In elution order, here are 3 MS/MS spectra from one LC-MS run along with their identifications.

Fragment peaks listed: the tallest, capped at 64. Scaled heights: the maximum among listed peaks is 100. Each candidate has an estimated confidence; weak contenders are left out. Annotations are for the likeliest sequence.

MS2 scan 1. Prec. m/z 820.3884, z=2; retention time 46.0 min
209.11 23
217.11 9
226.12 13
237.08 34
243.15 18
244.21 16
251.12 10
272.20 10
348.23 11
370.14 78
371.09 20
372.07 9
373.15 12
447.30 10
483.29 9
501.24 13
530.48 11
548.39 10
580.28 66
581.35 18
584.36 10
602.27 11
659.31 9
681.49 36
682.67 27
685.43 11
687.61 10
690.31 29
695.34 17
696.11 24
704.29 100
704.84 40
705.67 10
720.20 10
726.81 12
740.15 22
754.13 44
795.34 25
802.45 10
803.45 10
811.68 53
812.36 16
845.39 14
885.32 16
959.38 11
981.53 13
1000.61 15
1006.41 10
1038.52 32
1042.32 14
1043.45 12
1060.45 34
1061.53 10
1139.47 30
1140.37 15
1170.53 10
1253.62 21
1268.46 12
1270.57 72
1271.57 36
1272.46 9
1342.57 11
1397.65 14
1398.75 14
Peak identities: 370.14 (y3 +HVD), 580.28 (y5 +PI), 681.49 (y6 +T), 795.34 (y7 +N), 981.53 (y8 +W), 1038.52 (y9 +G), 1139.47 (y10 +T), 1268.46 (y11 +E), 1397.65 (y12 +E), 243.15 (b2 +KN), 501.24 (b4 +EE), 602.27 (b5 +T), 659.31 (b6 +G), 845.39 (b7 +W), 959.38 (b8 +N), 1060.45 (b9 +T), 1270.57 (b11 +PI), 704.29 (b12++ +H), 754.13 (b13++ +V), 226.12 (b2-NH3), 1253.62 (b11-NH3), 483.29 (y4 or b4-H2O), 811.68 (prec-H2O++), 371.09 (y3 iso1), 581.35 (y5 iso1), 1061.53 (b9 iso1), 1140.37 (y10 iso1), 1271.57 (b11 iso1), 1398.75 (y12 iso1)
Rank 1: KNEETGWNTPIHVD
How sure: secure
Alternative assignments: nothing close
Measured neutral mass: 1638.762 Da
Termini: one end was not made by the enzyme
Order not fixed by the main ion series: K1-N2, P10-I11

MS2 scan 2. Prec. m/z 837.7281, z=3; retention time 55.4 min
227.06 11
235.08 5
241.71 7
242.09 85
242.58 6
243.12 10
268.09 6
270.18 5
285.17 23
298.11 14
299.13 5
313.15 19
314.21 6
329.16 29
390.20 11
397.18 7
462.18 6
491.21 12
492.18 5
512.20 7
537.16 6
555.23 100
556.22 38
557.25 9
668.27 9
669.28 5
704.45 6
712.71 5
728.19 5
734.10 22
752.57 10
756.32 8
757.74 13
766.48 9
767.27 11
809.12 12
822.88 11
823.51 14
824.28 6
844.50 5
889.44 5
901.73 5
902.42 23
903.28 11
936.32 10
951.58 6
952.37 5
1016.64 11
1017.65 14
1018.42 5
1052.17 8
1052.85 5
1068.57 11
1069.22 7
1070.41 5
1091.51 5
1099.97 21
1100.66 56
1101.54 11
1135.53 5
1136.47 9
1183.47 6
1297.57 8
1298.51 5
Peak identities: 329.16 (y2 +YM[Oxidation]), 555.23 (y4 +PE), 668.27 (y5 +I), 902.42 (y7 +PH), 844.50 (y14++), 951.58 (y16++ +VD), 1099.97 (y19++ +PAE), 1135.53 (y20++ +A), 757.74 (y20+++), 242.09 (b3 +AGL), 313.15 (b4 +A), 1068.57 (b11), 537.16 (y4-H2O), 285.17 (a4), 556.22 (y4 iso1), 903.28 (y7 iso1)
Rank 1: AGLAPAEVDEDGKEINPHIPEYM[Oxidation]
How sure: secure
Alternative assignments: nothing close
Measured neutral mass: 2510.162 Da
Termini: one end was not made by the enzyme
Order not fixed by the main ion series: A1-L3, P5-E7, V8-D9, E10-D11, G12-N16, P17-H18, P20-E21, Y22-M23

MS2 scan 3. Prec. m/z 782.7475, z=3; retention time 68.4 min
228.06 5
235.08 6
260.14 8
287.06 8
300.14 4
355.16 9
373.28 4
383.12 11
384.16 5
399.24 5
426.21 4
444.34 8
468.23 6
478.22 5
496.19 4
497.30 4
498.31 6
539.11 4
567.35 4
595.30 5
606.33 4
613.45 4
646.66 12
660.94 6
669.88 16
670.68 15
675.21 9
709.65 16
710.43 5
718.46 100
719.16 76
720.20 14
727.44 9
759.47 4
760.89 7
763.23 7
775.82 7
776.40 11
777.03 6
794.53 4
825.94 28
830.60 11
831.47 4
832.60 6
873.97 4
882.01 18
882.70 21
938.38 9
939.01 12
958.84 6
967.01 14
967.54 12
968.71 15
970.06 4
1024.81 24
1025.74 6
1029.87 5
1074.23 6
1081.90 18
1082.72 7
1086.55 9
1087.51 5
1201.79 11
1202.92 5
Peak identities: 260.14 (y2 +LK), 373.28 (y3 +L), 444.34 (y4 +A), 646.66 (y6 +SD), 830.60 (y8 +AI), 1086.55 (y10 +QQ), 1201.79 (y11 +D), 669.88 (y12++ +H), 718.46 (y13++ +P), 882.01 (y16++ +LVD), 939.01 (y17++ +L), 967.01 (y18++ +G), 1024.81 (y19++ +N[Deamidated]), 1081.90 (y20++ +N), 794.53 (b15++), 709.65 (y13-H2O++), 567.35 (b6-NH3), 831.47 (y8 iso1), 1087.51 (y10 iso1), 1202.92 (y11 iso1)
Rank 1: ALNN[Deamidated]GLLVDPHDQQAISDALLK
How sure: probable
Alternative assignments: ALN[Deamidated]NGLLVDPHDQQAISDALLK (outside chance)
Too few site-determining ions to place the modification firmly.
Measured neutral mass: 2345.221 Da
Order not fixed by the main ion series: A1-L2, L7-D9, S17-D18, L21-K22

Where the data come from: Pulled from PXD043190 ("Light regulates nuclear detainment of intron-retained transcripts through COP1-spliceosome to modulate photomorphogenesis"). Sample source (organism): Arabidopsis thaliana. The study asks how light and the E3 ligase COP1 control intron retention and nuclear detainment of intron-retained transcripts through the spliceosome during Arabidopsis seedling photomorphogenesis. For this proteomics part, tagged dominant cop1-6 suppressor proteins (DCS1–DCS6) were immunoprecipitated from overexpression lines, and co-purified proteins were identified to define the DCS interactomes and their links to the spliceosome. Recorded for this sample: genotype: DCS5 overexpression (YFP tag); treatment: immunoprecipitation bait DCS5 (YFP tag). The proteins underwent trypsin digestion. Instrument and fragmentation method: Orbitrap Fusion, HCD. The fragment scans are low resolution (about ±0.5 m/z).